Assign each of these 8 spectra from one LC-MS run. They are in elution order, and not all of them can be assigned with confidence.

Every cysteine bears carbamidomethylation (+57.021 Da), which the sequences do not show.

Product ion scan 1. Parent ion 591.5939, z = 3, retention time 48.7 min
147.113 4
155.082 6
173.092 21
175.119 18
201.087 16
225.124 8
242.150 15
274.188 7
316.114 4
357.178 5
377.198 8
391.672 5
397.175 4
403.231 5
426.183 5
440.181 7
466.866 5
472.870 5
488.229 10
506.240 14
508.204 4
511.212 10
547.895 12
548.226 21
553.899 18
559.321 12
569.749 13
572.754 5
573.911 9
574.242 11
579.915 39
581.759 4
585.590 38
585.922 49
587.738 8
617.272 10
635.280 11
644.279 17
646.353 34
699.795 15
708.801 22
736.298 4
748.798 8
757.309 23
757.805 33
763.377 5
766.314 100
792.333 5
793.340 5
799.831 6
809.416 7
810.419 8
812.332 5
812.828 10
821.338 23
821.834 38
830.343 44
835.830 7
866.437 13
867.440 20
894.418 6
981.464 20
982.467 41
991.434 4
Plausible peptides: no peptide assigned

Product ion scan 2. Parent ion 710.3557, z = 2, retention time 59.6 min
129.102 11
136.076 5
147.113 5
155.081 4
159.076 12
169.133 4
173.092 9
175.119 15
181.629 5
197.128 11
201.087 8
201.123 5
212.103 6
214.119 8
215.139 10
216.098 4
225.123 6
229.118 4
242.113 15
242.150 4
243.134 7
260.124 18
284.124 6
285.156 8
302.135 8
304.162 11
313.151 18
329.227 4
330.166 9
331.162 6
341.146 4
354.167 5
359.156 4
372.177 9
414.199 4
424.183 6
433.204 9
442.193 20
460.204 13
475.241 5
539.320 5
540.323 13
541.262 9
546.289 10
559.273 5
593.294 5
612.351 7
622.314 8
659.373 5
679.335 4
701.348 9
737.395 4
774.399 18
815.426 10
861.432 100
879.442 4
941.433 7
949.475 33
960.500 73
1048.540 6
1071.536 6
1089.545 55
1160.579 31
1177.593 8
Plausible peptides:
#1 TGTAEVSS[Formyl]ILEER (90%)
Calculated mass: 1418.6889 Da
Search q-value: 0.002
Identified fragments: 861.432 [y7], 960.500 [y8], 1089.545 [y9], 1160.579 [y10], 442.193 [b5-H2O], 774.399 [y6], 313.151 [b4-H2O], 260.124 [b3], 242.113 [b3-H2O], 175.119 [y1], 460.204 [b5], 159.076 [b2], 304.162 [y2], 215.139 [int LE-CO], 546.289 [y4], 372.177 [int LEE], 173.092 [int TA], 701.348 [parent-H2O 2+], 541.262 [b6-H2O], 433.204 [y3], 201.087 [int AE], 302.135 [int TAE], 622.314 [y11-H2O 2+], 243.134 [int LE], 331.162 [b4], 284.124 [int TAE-H2O], 225.123 [int LE-H2O], 1071.536 [y9-H2O], 659.373 [y5], 559.273 [b6], 354.167 [int LEE-H2O], 201.123 [int EV-CO], 229.118 [int EV], 155.081 [int TA-H2O], 359.156 [int GTAE]

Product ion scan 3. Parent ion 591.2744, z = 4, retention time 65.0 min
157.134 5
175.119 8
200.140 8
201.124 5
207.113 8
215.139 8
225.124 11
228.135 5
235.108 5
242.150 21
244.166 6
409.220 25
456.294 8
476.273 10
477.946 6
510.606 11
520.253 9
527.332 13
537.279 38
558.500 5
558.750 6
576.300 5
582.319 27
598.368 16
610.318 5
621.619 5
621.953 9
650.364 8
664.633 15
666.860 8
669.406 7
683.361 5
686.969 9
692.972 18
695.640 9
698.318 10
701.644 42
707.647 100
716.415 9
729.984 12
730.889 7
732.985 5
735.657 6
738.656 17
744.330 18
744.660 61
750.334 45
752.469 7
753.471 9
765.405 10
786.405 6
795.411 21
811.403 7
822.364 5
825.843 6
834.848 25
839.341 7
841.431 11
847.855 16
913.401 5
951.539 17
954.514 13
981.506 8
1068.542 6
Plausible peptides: unassigned

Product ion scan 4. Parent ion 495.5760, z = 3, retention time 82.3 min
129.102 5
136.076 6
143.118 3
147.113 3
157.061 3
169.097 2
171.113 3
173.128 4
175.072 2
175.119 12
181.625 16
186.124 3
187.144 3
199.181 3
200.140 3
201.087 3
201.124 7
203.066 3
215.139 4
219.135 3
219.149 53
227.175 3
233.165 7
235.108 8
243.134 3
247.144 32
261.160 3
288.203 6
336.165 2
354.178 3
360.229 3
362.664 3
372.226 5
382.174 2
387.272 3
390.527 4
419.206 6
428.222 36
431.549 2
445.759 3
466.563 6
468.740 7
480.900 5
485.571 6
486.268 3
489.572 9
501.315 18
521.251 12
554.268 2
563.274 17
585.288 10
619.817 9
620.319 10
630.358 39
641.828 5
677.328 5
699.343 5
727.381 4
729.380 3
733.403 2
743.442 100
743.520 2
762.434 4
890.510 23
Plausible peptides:
#1 SDIGEVILVGGMTR with a calcium ion in place of two protons (+37.947 Da); the site is not settled (40%)
Identified fragments: 428.222 [y12 3+], 521.251 [y5], 175.119 [y1], 620.319 [y6], 585.288 [y11 2+], 489.572 [parent-H2O 3+], 466.563 [y13 3+], 641.828 [y12 2+], 699.343 [y13 2+], 390.527 [y11 3+], 203.066 [b2], 175.072 [a2], 733.403 [y7]

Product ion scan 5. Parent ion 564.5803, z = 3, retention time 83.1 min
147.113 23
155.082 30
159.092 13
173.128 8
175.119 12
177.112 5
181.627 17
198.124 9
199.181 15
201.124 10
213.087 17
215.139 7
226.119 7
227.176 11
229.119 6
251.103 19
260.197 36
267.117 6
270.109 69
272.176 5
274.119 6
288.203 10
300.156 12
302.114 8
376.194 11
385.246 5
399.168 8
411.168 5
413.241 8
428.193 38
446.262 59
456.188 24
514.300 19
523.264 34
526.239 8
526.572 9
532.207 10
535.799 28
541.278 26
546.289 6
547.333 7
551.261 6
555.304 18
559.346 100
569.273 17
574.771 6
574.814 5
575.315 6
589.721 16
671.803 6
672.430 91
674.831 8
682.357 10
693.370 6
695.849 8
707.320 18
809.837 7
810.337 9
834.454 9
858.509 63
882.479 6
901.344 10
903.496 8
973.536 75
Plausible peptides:
#1 DYAAYNVLDDPELR with a calcium ion in place of two protons (+37.947 Da); the site is not settled (40%)
Identified fragments: 251.103 [a2], 514.300 [y4], 707.320 [y12 2+], 175.119 [y1], 288.203 [y2], 526.572 [y13 3+ isotope], 526.239 [y13 3+], 671.803 [y11 2+]

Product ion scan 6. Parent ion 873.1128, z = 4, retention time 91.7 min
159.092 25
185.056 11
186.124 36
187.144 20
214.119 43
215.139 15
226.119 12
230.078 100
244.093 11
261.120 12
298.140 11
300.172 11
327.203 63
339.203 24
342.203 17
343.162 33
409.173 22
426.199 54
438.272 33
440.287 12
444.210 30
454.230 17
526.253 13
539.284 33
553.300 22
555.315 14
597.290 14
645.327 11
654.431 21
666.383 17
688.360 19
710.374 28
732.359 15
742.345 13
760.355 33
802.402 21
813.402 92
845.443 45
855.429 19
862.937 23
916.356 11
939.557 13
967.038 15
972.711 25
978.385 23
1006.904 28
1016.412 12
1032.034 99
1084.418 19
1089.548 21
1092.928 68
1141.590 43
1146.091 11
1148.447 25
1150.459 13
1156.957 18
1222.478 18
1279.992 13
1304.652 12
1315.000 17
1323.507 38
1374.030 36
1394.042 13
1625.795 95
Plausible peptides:
#1 DNLTLWTSDMQGDGEEQNKEALQDVEDENQ with a calcium ion in place of two protons (+37.947 Da); the site is not settled (40%)
Identified fragments: 230.078 [b2], 1092.928 [y19 2+], 426.199 [b4-H2O], 1323.507 [y23 2+], 1374.030 [y24 2+], 343.162 [b3], 539.284 [b5-H2O], 444.210 [b4], 1006.904 [y17 2+], 1148.447 [y20-NH3 2+], 159.092 [imm(W)], 978.385 [y16 2+], 1084.418 [y19-NH3 2+], 1222.478 [y21 2+], 1156.957 [y20 2+], 1315.000 [y23-NH3 2+], 1279.992 [y22 2+], 261.120 [y2], 244.093 [y2-NH3]

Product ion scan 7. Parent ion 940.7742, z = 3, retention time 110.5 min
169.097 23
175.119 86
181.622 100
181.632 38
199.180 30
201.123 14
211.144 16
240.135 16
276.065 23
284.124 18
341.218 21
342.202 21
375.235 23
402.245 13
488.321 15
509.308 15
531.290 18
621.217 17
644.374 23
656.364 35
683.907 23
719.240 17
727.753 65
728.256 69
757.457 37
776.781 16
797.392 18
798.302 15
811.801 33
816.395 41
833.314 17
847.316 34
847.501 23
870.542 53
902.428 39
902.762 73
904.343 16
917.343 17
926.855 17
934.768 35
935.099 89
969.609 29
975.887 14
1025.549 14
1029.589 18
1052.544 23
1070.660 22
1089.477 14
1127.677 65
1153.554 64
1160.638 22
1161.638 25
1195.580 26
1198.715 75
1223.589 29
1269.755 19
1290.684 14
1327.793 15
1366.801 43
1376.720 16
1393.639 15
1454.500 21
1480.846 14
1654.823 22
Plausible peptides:
#1 DCVGPEVENACANPAAGTVILLENLR + a calcium ion in place of two protons (+37.947 Da) (site open) (90%)
Identified fragments: 935.099 [parent-NH3 3+], 175.119 [y1], 1198.715 [y11], 902.762 [y25 3+ isotope], 1127.677 [y10], 870.542 [y7], 1366.801 [y13], 902.428 [y25 3+], 757.457 [y6], 934.768 [parent-H2O 3+], 969.609 [y8], 1223.589 [y23 2+], 276.065 [b2], 683.907 [y13 2+], 644.374 [y5], 1070.660 [y9], 1454.500 [b13], 1269.755 [y12], 531.290 [y4], 240.135 [int PAA], 1480.846 [y14], 402.245 [y3]

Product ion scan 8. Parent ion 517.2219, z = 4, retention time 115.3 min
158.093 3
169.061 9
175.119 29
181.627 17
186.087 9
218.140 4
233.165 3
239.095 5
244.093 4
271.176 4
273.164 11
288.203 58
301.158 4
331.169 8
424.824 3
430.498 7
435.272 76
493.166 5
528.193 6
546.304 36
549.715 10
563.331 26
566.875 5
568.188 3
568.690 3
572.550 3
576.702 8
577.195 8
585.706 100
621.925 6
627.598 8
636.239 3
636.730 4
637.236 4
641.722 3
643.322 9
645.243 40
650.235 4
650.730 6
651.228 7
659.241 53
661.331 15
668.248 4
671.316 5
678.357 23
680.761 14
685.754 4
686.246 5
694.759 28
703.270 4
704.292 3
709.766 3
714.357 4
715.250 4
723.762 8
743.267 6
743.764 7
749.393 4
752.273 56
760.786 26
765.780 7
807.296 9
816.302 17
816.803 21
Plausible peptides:
#1 GQNDLMGTAEDFADQFLR plus a calcium ion in place of two protons (+37.947 Da), site not determined (40%)
Identified fragments: 435.272 [y3], 288.203 [y2], 546.304 [y4-NH3], 175.119 [y1], 563.331 [y4], 678.357 [y5], 661.331 [y5-NH3], 169.061 [b2-NH3], 186.087 [b2], 331.169 [y5-NH3 2+], 749.393 [y6], 218.140 [y3 2+], 271.176 [y2-NH3], 704.292 [y12 2+], 158.093 [a2]

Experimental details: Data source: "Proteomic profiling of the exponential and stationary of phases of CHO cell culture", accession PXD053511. The material is from Cricetulus griseus. Sample details: strain: CHO-K1GS (non-antibody producing); material: cell pellet; medium: CD FortiCHO with 4 mM L-glutamine; treatment: cycloheximide before harvest; dose: 100 µg/ml for 5 min; time: 96 h (exponential phase). Proteins were proteolysed with trypsin. Instrument: Orbitrap Eclipse (fragmentation by HCD).